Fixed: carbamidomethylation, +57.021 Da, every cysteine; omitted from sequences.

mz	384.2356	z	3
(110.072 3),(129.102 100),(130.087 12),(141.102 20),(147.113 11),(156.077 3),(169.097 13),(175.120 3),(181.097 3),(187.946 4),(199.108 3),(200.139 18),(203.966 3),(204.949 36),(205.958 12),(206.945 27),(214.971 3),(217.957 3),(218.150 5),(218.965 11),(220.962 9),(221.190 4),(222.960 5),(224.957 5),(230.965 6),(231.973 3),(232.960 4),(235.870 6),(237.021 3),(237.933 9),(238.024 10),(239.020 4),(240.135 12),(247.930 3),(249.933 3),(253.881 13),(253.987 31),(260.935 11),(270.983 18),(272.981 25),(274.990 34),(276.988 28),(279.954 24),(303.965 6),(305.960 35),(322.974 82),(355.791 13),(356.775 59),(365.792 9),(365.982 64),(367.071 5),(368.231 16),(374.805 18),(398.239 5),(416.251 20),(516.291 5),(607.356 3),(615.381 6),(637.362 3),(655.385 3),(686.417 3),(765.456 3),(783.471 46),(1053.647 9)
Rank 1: PAAKPAAKPTAK
How sure: favoured, 70%
Competing matches: PAAKPAAKPATK [outside chance, 30%]
Measured neutral mass: 1149.685 Da
Assigned peaks (first sequence):
129.102  y1-H2O
783.471  y8
141.102  a2
416.251  y4
200.139  y2-H2O
368.231  b4
169.097  b2
130.087  y1-NH3
240.135  b3
147.113  y1
1053.647  y11
615.381  y6
218.150  y2
398.239  y4-H2O
686.417  y7
607.356  b7
765.456  y8-H2O

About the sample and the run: Digest: trypsin. The instrument used was Orbitrap Fusion. Note that fragments of known charge are reported as if singly charged.